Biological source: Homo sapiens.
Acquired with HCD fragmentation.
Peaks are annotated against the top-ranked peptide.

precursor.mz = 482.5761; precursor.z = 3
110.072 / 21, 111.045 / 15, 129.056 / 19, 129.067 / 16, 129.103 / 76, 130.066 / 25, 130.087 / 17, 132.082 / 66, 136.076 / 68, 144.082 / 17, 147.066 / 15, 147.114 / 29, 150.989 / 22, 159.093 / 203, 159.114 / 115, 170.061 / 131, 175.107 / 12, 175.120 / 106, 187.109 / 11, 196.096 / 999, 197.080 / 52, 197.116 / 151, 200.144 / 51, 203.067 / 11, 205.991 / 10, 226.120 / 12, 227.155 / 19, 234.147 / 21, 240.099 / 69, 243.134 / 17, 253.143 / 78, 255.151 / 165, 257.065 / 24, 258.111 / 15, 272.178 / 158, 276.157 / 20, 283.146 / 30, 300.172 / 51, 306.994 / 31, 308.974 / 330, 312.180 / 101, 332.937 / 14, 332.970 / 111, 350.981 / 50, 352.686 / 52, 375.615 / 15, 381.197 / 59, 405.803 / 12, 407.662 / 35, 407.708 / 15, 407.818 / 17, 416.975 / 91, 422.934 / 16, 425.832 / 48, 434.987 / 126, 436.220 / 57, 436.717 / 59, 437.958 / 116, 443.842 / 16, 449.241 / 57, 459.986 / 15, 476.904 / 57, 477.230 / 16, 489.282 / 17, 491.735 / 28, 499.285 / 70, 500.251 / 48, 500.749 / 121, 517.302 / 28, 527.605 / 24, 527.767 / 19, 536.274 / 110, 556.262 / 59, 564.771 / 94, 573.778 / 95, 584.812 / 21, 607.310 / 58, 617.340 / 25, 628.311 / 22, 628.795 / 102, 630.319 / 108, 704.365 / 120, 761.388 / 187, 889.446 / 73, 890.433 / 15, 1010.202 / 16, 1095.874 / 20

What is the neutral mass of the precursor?
By the relation M = (m/z − 1.00728) × 3, M is 1444.706 Da.

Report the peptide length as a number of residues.
Residues: 12.

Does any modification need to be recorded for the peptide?
None to report.

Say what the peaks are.
- y1 +R, 175.12
- y2 +H, 312.18
- y3 +H, 449.24
- y4 +S, 536.27
- y5 +A, 607.31
- y6 +P, 704.37
- y6++, 352.69
- y7 +G, 761.39
- y7++, 381.20
- y8 +Q, 889.45
- y10++ +EQ, 573.78
- y11++ +L, 630.32
- b2 +WL, 300.17
- y8-H2O++, 436.22
- y8-NH3++, 436.72
- y9-H2O++, 500.25
- y10-H2O++, 564.77
- a2, 272.18
- precursor-NH3+++, 476.90
- internal-GPA, 226.12
- H immonium, 110.07
- W immonium, 159.09

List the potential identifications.
WLEQQGPASHHR - 99%